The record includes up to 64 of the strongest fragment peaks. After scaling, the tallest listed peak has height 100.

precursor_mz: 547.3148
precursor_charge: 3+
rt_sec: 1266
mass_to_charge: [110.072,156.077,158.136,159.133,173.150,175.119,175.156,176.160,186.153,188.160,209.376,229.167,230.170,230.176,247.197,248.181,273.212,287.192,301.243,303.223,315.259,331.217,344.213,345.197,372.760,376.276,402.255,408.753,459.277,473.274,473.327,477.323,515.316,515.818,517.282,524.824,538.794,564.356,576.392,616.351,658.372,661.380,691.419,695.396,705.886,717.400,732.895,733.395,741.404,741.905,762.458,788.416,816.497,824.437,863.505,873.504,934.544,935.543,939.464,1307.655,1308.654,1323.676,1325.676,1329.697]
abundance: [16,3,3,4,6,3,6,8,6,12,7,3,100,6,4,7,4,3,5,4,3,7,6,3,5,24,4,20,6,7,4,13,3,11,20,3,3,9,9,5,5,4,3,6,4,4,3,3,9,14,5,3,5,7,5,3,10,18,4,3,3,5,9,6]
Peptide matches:
* [TMT6plex]-NK[TMT6plex]DEMSTK[TMT6plex] 99%
Chemical formula: C61[13C]12H125N14[15N]3O22S
Calculated mass: 1638.9219 Da
Error: +0.4 ppm
Matched intensity: 40%
Bonds covered: 7 of 7
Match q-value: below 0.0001
Source protein: Plakophilin-3 (PKP3, Q9Y446)
Interpreted peaks:
230.170 intact tag
344.213 b1
376.276 y1
408.753 b3 2+
473.274 b4 2+
477.323 y2
538.794 b5 2+
564.356 y3
695.396 y4
816.497 b3
824.437 y5
939.464 y6

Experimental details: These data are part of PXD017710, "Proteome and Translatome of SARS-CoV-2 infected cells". Species: Homo sapiens. Conditions of this sample: run type: fraction series; material: cells; fraction: 4. Enzymatic digestion was performed using trypsin. Fragmentation was carried out by HCD, with Q Exactive HF as the instrument.